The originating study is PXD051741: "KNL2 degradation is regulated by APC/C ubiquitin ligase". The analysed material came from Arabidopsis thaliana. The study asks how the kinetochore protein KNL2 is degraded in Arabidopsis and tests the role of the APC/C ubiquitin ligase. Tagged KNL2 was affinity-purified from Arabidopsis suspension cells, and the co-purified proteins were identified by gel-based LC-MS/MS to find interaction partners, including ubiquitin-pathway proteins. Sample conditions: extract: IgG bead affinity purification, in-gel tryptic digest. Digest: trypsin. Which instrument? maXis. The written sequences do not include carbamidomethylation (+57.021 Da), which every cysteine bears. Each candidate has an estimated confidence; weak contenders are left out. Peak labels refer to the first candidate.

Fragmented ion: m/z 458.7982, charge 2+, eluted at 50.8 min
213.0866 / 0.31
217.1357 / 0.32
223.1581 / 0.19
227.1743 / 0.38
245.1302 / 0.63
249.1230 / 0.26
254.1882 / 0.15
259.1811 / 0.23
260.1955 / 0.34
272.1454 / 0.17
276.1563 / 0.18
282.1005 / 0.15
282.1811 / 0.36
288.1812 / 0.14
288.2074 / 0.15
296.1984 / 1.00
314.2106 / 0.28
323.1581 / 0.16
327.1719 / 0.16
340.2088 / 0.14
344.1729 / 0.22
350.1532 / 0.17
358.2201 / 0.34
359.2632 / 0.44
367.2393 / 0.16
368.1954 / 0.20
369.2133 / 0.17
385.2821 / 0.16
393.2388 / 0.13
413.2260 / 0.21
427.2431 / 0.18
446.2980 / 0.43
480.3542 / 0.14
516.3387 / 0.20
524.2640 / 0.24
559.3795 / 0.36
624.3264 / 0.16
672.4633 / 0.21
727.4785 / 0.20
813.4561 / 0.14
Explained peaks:
260.20: y2 +LK
359.26: y3 +V
446.30: y4 +S
559.38: y5 +L
672.46: y6 +I
245.13: b2 +IM
358.22: b3 +I
340.21: b3-H2O
217.14: a2
What it could be:
- IMILSVLK, probability 99%
Modified residues: none
Error: -0.9 ppm
Explained intensity: 32%
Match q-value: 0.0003
Order not fixed by the main ion series: I1-M2, L7-K8